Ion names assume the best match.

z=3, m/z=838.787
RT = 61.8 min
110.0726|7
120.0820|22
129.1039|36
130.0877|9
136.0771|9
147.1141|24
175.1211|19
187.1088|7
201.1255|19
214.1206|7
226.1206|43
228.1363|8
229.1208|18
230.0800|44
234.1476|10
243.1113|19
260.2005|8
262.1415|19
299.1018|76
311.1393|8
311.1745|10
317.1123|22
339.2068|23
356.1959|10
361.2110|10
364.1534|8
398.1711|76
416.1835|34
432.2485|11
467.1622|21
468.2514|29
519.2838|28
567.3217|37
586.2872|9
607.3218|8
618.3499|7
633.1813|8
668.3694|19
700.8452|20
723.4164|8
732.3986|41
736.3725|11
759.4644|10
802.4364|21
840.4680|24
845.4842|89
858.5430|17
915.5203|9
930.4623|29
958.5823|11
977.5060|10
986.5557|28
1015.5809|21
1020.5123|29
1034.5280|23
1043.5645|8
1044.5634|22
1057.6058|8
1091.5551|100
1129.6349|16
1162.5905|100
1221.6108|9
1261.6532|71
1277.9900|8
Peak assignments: 129.1039: y1-H2O, 130.0877: y1-NH3, 147.1141: y1, 228.1363: internal-VAG, 234.1476: y2, 243.1113: internal-AGGG, 607.3218: y5, 977.5060: y9, 1034.5280: y10, 1091.5551: y11, 1162.5905: y12, 1261.6532: y13
Peptide: IVRRAIKN[+0.9840]DSVVAGGGAIEMELSK
Confidence in the match: 0.60
Other possibilities: IVRRAIKNDSVVAGGGAIEMELSK as its M+1 isotope (confidence 0.30)
Deamidation and a 13C precursor both add about 1 Da.
Protein's organism: Homo sapiens
Looks chimeric with: GVPQIEVTFDIDANGILNVSAVDK (3+, m/z 838.77): 262.1415: y2, 361.2110: y3, 432.2485: y4, 519.2838: y5, 618.3499: y6, 732.3986: y7, 845.4842: y8, 1129.6349: y11

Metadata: Sample species: Homo sapiens. Fragmentation = HCD.